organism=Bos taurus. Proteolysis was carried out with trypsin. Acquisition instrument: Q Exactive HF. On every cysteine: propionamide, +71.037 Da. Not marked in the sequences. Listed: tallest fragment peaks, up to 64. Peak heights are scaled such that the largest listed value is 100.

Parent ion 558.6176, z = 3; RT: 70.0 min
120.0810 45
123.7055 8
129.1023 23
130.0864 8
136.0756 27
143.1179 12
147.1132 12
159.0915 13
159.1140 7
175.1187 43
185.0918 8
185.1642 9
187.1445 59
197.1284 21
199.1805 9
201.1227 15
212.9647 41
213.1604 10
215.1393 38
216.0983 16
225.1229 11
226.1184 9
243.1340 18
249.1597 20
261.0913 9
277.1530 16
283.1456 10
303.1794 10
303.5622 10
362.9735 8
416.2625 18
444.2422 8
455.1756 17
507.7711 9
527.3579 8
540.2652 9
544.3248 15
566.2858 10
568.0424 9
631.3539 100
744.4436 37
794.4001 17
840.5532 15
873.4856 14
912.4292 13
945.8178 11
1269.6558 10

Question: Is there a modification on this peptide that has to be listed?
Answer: No, there is none to report.

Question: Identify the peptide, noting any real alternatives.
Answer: ELDDISQEISQLQR (prob. 99%)

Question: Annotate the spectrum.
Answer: 175.1187 y1 | 303.1794 y2 | 416.2625 y3 | 544.3248 y4 | 631.3539 y5 | 744.4436 y6 | 873.4856 y7 | 243.1340 b2 | 225.1229 b2-H2O | 455.1756 b4-H2O | 215.1393 a2

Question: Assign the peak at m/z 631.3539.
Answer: For m/z 631.3539, the assignment is y5: the last 5 residues (SQLQR), charge 1+.